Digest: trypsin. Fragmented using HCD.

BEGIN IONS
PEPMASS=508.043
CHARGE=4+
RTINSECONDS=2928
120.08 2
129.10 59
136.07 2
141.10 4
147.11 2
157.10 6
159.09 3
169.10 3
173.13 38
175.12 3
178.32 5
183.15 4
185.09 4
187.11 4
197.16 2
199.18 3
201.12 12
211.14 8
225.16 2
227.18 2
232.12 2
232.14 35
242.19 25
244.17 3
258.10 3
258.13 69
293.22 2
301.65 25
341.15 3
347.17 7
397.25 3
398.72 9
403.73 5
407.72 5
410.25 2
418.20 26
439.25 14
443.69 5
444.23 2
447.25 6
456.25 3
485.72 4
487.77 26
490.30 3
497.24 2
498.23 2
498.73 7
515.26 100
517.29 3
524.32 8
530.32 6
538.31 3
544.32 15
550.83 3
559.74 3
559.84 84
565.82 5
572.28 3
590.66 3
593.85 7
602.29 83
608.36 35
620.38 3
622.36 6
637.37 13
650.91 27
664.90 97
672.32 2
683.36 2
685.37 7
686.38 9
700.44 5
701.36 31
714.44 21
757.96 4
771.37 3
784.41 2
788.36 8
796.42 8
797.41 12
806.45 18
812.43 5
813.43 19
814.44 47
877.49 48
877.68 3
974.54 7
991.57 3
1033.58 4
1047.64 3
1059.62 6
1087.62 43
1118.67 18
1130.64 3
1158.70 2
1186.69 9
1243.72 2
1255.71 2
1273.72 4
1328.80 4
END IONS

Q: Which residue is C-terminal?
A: R, arginine.

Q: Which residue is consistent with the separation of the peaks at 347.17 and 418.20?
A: The gap equals 71.03 and corresponds to alanine (A), which has a residue mass of 71.04.

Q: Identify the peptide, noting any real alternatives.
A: LKPGVRPIADAPLVSPADGR
Estimated confidence: 0.99

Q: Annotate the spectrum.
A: int GV-CO 129.10, int AP-CO 141.10, int GV 157.10, int AP 169.10, y1 175.12, int PI-CO 183.15, int SP 185.09, int VS 187.11, int PI 211.14, b2-NH3 225.16, y2 232.14, b2 242.19, y5++ 258.13, y6++ 301.65, y3 347.17, int PLVS 397.25, y8-H2O++ 398.72, y8++ 407.72, int PGVR 410.25, y4 418.20, y9-H2O++ 447.25, y9++ 456.25, y5-H2O 497.24, y5-NH3 498.23, y5 515.26, b10++ 524.32, b11-H2O++ 550.83, b11++ 559.84, y6 602.29, b12++ 608.36, b13++ 664.90, y7 701.36, b14++ 714.44, b15++ 757.96, y8-NH3 797.41, y8 814.44, b11 1118.67, b13 1328.80